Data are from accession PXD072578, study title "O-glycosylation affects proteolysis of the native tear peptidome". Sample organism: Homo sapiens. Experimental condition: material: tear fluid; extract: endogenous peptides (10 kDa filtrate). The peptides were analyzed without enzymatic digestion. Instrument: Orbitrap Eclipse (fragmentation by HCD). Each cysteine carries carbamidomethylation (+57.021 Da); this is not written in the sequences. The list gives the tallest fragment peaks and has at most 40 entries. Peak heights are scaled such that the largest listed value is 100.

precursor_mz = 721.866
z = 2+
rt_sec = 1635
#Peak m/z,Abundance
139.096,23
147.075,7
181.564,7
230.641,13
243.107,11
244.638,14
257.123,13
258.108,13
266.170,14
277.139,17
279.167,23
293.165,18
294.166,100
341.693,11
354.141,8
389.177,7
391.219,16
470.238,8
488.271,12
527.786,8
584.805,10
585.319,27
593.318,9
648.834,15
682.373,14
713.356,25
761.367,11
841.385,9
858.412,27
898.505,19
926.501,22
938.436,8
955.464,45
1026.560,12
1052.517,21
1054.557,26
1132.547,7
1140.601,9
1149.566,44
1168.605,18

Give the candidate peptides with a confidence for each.
RHPPPPPFQNQQ
Reliability: 99%

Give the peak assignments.
147.075,y1
389.177,y3
761.367,y6
858.412,y7
955.464,y8
1052.517,y9
1149.566,y10
294.166,b2
391.219,b3
488.271,b4
585.319,b5
682.373,b6
341.693,b6^2
926.501,b8
1054.557,b9
527.786,b9^2
1168.605,b10
584.805,b10^2
648.834,b11^2
257.123,y2-H2O
258.108,y2-NH3
841.385,y7-NH3
938.436,y8-NH3
1132.547,y10-NH3
277.139,b2-NH3
266.170,a2
898.505,a8
1026.560,a9
1140.601,a10
713.356,precursor-NH3^2
243.107,QN internal
470.238,PPFQ internal

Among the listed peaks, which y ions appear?
y1, y3, y6, y7, y8, y9 and y10.